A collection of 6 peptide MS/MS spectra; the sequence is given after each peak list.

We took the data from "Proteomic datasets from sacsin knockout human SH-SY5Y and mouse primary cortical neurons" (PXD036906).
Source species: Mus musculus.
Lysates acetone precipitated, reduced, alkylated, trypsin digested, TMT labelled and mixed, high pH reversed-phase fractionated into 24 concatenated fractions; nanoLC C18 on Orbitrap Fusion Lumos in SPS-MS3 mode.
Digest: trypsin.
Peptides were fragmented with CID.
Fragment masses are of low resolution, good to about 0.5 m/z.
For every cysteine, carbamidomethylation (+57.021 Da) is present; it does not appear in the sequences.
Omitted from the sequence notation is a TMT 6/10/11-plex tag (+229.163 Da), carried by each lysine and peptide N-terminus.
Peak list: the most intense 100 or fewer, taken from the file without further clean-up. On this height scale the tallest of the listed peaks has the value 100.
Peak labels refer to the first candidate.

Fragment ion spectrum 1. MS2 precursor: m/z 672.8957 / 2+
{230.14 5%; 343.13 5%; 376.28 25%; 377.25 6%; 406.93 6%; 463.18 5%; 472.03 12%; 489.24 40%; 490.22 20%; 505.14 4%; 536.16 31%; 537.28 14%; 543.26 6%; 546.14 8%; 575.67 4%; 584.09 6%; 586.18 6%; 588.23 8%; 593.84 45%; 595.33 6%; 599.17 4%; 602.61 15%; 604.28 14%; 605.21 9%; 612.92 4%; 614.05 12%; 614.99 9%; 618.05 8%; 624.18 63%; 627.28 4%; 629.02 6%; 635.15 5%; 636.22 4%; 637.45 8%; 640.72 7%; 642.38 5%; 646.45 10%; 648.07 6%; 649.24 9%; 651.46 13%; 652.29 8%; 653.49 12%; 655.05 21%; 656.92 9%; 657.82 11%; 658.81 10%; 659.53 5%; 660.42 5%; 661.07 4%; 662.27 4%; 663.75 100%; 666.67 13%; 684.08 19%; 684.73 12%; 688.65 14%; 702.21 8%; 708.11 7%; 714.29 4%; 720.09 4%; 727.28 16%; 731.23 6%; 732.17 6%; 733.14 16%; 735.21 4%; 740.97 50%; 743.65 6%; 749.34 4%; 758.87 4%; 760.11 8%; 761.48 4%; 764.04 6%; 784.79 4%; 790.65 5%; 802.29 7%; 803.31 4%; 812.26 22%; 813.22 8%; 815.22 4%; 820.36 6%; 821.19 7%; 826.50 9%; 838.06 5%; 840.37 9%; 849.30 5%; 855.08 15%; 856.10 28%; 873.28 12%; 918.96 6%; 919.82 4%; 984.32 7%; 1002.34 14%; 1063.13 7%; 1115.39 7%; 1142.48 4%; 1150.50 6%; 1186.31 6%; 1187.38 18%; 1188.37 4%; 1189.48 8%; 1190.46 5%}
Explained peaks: 505.14 (y4) | 618.05 (y5 +L) | 731.23 (y6 +I) | 802.29 (y7 +A) | 873.28 (y8 +A) | 1002.34 (y9 +E) | 472.03 (b2 +LE) | 543.26 (b3 +A) | 614.05 (b4 +A) | 727.28 (b5 +I) | 840.37 (b6 +L) | 714.29 (y6-NH3) | 586.18 (a4) | 663.75 (prec-H2O²⁺) | 803.31 (y7 iso1)
Proposed sequence: LEAAILSGWR
Confidence in the match: secure, 98%
Other possibilities: -
Calculated mass: 1343.7764 Da
Intensity explained: 20%
Bonds covered: 6 of 9
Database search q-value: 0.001
Protein's organism: Mus musculus

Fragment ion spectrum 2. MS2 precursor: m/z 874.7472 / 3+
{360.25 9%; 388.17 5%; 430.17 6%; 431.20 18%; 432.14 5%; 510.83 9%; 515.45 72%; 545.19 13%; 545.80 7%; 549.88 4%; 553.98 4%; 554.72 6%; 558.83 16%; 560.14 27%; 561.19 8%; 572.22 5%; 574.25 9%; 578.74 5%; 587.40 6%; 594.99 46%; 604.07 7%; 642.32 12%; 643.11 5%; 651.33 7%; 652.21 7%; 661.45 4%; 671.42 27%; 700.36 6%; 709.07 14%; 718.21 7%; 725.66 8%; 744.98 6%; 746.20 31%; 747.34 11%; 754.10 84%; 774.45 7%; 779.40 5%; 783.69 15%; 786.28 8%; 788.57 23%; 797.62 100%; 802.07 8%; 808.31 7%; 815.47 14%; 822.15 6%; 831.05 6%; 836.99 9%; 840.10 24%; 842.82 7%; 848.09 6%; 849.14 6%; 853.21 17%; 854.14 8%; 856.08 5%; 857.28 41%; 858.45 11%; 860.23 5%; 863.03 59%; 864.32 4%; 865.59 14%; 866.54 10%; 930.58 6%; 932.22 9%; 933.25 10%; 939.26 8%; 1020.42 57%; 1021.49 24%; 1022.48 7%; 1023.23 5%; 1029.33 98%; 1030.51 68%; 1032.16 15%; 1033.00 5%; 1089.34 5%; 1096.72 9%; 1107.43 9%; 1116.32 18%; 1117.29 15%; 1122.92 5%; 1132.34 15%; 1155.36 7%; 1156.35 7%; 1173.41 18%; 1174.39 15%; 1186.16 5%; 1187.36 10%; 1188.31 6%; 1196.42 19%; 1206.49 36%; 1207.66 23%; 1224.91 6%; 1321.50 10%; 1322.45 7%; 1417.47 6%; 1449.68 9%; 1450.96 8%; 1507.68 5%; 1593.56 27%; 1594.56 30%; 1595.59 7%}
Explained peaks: 431.20 (y4) | 560.14 (y5 +E) | 746.20 (y6 +W) | 932.22 (y8 +GE) | 1029.33 (y9 +P) | 515.45 (y9²⁺) | 1116.32 (y10 +S) | 558.83 (y10²⁺) | 1173.41 (y11 +G) | 651.33 (y12²⁺ +Q) | 709.07 (y13²⁺ +D) | 572.22 (b3 +DNL) | 786.28 (b5 +VD) | 857.28 (b6 +A) | 1020.42 (b7 +Y) | 510.83 (b7²⁺) | 1107.43 (b8 +S) | 1206.49 (b9 +V) | 1321.50 (b10 +D) | 1449.68 (b11 +Q) | 754.10 (b12²⁺ +G) | 1593.56 (b13 +S) | 797.62 (b13²⁺) | 1032.16 (b17²⁺) | 1096.72 (b18²⁺ +E) | 1132.34 (b19²⁺ +A) | 1196.42 (b20²⁺ +Q) | 1155.36 (y11-H2O) | 1156.35 (y11-NH3) | 642.32 (y12-H2O²⁺) | 1089.34 (b8-H2O) | 836.99 (b14-H2O²⁺) | 1122.92 (b19-H2O²⁺) | 432.14 (y4 iso1) | 561.19 (y5 iso1) | 747.34 (y6 iso1) | 858.45 (b6 iso1) | 1021.49 (b7 iso1) | 1030.51 (y9 iso1) | 1117.29 (y10 iso1) | 1174.39 (y11 iso1) | 1207.66 (b9 iso1) | 1322.45 (b10 iso1) | 1594.56 (b13 iso1)
Proposed sequence: DNLVDAYSVDQGSPGEWEAQGR
Confidence in the match: secure, 99%
Other possibilities: -
Calculated mass: 2621.2197 Da
Intensity explained: 66%
Bonds covered: 16 of 21
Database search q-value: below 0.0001
Protein's organism: Mus musculus

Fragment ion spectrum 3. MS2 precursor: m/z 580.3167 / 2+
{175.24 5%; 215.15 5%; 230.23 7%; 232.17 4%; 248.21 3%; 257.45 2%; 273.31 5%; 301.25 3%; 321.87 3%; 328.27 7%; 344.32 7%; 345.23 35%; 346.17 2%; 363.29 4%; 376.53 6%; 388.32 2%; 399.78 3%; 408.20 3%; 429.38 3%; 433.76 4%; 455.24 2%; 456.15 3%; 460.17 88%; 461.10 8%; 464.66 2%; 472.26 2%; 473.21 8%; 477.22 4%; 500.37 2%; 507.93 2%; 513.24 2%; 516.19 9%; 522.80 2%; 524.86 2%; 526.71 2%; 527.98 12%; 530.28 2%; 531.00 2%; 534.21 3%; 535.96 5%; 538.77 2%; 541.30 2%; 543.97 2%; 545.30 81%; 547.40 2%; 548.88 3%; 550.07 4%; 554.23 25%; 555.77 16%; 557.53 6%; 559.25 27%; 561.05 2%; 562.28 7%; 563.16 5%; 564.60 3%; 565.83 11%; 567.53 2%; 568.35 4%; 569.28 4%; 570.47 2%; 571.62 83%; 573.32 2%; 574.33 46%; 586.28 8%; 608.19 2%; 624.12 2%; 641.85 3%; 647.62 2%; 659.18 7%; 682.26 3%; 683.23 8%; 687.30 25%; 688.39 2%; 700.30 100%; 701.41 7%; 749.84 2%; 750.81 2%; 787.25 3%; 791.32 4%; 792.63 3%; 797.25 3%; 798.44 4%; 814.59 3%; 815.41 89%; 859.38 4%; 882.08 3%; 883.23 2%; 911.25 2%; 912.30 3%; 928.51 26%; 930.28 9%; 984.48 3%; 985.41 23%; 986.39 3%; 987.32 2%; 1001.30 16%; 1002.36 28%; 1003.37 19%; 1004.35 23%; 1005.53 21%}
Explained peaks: 232.17 (y2 +GR) | 345.23 (y3 +I) | 473.21 (y4 +Q) | 586.28 (y5 +I) | 700.30 (y6 +N) | 815.41 (y7 +D) | 460.17 (b2 +DD) | 574.33 (b3 +N) | 687.30 (b4 +I) | 928.51 (b6 +QI) | 985.41 (b7 +G) | 568.35 (y5-H2O) | 569.28 (y5-NH3) | 571.62 (prec-H2O²⁺) | 461.10 (b2 iso1) | 688.39 (b4 iso1) | 701.41 (y6 iso1) | 986.39 (b7 iso1)
Proposed sequence: DDNIQIGR
Confidence in the match: secure, 99%
Other possibilities: -
Calculated mass: 1158.6196 Da
Intensity explained: 52%
Bonds covered: 7 of 7
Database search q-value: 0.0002
Protein's organism: Mus musculus

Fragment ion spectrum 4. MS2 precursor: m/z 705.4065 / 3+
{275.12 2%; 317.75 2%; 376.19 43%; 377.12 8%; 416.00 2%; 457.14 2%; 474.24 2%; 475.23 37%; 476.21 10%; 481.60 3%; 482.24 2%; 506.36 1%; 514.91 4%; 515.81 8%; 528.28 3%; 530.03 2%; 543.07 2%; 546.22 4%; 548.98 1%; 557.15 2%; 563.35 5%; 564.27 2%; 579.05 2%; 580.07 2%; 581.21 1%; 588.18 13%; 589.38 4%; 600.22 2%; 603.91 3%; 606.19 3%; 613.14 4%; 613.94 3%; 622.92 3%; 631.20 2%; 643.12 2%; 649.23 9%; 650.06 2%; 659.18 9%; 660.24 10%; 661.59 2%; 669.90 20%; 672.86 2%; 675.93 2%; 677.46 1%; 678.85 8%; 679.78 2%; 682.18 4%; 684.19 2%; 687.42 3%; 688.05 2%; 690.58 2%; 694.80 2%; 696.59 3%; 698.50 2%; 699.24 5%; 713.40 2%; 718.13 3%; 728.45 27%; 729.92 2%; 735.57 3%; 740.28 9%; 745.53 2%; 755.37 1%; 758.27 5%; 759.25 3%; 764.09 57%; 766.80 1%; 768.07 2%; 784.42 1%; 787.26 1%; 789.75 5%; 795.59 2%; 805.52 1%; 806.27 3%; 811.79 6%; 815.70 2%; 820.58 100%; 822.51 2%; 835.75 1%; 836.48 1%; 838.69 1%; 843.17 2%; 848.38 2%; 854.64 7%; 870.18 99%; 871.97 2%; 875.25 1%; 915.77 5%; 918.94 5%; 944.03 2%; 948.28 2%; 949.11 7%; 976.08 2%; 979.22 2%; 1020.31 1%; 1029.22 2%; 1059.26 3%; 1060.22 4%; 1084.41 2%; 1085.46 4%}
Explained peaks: 376.19 (y1 +K) | 475.23 (y2 +V) | 588.18 (y3 +L) | 659.18 (y4 +A) | 528.28 (y8²⁺) | 1059.26 (b8) | 728.45 (b12²⁺) | 764.09 (b13²⁺ +A) | 820.58 (b14²⁺ +L) | 740.28 (y5-H2O) | 669.90 (b11-H2O²⁺) | 870.18 (b15²⁺ or b6-H2O) | 377.12 (y1 iso1) | 476.21 (y2 iso1) | 589.38 (y3 iso1)
Proposed sequence: QIEACGGNPSLVALVK
Confidence in the match: secure, 99%
Other possibilities: -
Calculated mass: 2113.1971 Da
Intensity explained: 65%
Bonds covered: 5 of 15
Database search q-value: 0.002
Protein's organism: Mus musculus

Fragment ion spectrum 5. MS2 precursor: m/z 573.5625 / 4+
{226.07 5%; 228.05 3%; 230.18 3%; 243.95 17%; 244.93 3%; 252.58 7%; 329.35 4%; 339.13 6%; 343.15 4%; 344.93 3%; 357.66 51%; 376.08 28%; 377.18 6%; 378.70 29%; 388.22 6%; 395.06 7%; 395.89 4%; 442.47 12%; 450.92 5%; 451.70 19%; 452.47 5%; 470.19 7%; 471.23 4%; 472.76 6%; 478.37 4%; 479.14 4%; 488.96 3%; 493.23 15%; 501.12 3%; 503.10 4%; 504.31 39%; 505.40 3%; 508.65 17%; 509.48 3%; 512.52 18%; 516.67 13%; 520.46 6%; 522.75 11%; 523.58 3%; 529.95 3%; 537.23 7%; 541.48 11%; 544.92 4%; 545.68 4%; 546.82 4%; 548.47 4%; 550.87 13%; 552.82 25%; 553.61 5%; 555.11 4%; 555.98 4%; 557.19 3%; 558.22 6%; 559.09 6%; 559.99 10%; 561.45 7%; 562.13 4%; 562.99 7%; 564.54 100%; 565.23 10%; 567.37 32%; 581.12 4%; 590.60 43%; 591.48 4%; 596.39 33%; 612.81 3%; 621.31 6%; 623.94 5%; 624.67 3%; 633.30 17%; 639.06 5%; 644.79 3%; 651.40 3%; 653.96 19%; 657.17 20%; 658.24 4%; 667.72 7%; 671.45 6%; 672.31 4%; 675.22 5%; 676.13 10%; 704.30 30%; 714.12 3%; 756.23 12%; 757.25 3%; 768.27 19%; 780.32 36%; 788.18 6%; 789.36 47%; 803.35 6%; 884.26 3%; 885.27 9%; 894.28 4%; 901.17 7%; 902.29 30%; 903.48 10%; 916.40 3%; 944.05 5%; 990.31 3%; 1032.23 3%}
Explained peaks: 376.08 (y1 +K) | 504.31 (y2 +Q) | 357.66 (y4²⁺ +PL) | 522.75 (y7²⁺ +SNE) | 596.39 (y8²⁺ +F) | 653.96 (y9²⁺ +D) | 704.30 (y10²⁺ +T) | 768.27 (y11²⁺ +Q) | 657.17 (b4) | 756.23 (b5 +V) | 378.70 (b5²⁺) | 884.26 (b6 +Q) | 493.23 (b7²⁺ +T) | 550.87 (b8²⁺ +D) | 789.36 (b12²⁺) | 780.32 (b12-H2O²⁺) | 885.27 (b14-H2O²⁺) | 558.22 (a3) | 377.18 (y1 iso1) | 505.40 (y2 iso1) | 658.24 (b4 iso1) | 757.25 (b5 iso1)
Proposed sequence: NLEAVQTDFSNEPLQK
Confidence in the match: secure, 99%
Other possibilities: -
Calculated mass: 2290.2211 Da
Intensity explained: 39%
Bonds covered: 9 of 15
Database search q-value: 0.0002
Protein's organism: Mus musculus

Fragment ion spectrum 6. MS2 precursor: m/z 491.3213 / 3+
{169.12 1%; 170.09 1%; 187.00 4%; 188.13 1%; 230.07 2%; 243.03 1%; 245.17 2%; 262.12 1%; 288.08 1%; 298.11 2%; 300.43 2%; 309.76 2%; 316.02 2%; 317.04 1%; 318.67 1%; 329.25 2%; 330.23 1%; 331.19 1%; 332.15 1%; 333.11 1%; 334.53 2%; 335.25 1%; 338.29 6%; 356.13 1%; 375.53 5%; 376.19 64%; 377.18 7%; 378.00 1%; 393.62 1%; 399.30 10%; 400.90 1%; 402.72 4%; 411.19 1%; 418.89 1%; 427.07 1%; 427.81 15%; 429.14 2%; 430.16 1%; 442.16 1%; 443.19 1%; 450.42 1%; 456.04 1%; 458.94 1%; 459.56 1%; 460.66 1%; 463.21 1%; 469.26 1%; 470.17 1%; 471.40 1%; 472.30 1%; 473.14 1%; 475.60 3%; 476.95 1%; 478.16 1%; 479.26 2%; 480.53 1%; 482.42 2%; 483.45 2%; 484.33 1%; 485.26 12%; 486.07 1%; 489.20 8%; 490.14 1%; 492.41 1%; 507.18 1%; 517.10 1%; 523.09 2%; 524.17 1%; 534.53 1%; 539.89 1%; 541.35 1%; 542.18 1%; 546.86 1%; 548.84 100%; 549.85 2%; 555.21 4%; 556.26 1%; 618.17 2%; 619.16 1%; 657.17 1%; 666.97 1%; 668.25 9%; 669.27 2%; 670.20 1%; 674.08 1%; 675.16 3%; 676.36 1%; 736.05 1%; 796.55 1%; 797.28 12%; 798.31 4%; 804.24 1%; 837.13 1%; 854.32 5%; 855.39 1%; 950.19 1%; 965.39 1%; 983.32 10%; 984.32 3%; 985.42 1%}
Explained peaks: 376.19 (y1 +K) | 489.20 (y2 +L) | 618.17 (y3 +E) | 675.16 (y4 +G) | 338.29 (y4²⁺) | 402.72 (y5²⁺ +E) | 555.21 (b3 +LVI) | 668.25 (b4 +L) | 334.53 (b4²⁺) | 797.28 (b5 +E) | 399.30 (b5²⁺) | 854.32 (b6 +G) | 427.81 (b6²⁺) | 983.32 (b7 +E) | 548.84 (b8²⁺ +L) | 485.26 (prec-H2O³⁺) | 377.18 (y1 iso1) | 490.14 (y2 iso1) | 556.26 (b3 iso1) | 619.16 (y3 iso1) | 669.27 (b4 iso1) | 676.36 (y4 iso1) | 798.31 (b5 iso1) | 855.39 (b6 iso1) | 984.32 (b7 iso1)
Proposed sequence: LVILEGELK
Confidence in the match: secure, 99%
Other possibilities: -
Calculated mass: 1470.9427 Da
Intensity explained: 81%
Bonds covered: 6 of 8
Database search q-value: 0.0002
Protein's organism: Mus musculus